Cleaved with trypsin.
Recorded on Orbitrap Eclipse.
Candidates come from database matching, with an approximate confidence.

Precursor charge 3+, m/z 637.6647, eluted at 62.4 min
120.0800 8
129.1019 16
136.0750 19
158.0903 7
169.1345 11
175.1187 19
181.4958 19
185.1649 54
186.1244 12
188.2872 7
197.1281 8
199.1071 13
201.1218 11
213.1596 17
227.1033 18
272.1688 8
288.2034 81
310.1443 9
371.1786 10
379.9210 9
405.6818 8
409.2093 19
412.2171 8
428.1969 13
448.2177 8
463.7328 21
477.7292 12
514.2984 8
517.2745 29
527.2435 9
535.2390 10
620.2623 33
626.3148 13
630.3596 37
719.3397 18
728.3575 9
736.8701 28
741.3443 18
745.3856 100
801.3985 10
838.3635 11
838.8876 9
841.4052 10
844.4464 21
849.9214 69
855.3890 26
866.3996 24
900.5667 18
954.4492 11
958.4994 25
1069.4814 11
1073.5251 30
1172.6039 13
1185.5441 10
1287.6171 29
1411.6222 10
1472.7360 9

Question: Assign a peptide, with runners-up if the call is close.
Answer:
- VLPEGKDVDNVDLNDIR	confident, 99%

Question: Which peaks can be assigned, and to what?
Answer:
y1-17	158.0903
y1	175.1187
a2	185.1649
int. GK	186.1244
int. PE-28	199.1071
b2	213.1596
int. PE	227.1033
y2	288.2034
int. PEGK	412.2171
y4	517.2745
int. PEGKD	527.2435
int. PEGKDV	626.3148
y5	630.3596
y6-17	728.3575
y13^2+	736.8701
y6	745.3856
y14^2+	801.3985
y15-17^2+	841.4052
y7	844.4464
y15^2+	849.9214
y8	958.4994
y9	1073.5251
y10	1172.6039
y11	1287.6171
y13	1472.7360

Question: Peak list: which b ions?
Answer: b2.

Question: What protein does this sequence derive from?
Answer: T-complex protein 1 subunit delta (TGME49_272910, A0A125YUI8), residues 194 to 210.